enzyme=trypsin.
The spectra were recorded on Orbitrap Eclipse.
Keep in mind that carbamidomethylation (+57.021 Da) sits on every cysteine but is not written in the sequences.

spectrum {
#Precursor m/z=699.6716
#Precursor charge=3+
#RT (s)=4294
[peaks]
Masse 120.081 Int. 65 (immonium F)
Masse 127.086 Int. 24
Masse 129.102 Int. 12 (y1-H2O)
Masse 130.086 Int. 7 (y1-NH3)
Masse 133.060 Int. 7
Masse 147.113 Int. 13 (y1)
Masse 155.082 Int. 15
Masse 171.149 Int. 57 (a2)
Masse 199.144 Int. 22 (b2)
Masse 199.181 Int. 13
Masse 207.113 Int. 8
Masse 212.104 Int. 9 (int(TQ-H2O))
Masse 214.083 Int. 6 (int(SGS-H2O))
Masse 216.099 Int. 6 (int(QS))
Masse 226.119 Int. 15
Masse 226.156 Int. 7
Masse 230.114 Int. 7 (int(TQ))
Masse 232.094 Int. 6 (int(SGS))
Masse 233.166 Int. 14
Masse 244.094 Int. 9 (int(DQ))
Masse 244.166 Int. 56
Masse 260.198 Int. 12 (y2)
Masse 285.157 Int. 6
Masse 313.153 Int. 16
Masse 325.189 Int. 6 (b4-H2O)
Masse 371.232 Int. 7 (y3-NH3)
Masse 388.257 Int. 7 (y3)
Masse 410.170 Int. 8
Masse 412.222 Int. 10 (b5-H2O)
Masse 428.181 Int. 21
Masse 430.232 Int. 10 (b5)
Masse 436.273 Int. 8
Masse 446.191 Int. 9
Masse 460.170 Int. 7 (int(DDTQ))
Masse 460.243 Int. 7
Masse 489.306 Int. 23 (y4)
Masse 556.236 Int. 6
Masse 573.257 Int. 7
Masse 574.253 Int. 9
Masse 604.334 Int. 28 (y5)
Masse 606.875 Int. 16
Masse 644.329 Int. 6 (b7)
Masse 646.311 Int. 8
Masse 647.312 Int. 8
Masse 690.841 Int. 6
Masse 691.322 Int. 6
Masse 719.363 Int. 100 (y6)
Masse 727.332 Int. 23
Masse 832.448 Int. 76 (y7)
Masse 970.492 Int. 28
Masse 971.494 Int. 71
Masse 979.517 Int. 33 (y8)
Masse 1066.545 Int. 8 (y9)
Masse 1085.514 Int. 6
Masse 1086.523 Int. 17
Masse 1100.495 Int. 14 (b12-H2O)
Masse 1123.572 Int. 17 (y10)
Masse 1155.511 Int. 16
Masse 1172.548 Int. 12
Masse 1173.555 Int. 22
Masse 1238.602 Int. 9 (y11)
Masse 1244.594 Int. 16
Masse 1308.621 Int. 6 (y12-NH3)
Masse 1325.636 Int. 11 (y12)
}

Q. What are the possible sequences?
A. VVSGSVDQSDGSFLDDTQLK
Probability correct: 0.99

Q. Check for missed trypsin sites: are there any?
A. Missed sites: 0.

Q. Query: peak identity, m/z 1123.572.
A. Peak at m/z 1123.572, assigned y10: the last 10 residues (GSFLDDTQLK), charge 1+.

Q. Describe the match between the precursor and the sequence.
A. The computed m/z is 699.6709; the error is therefore +1.0 ppm.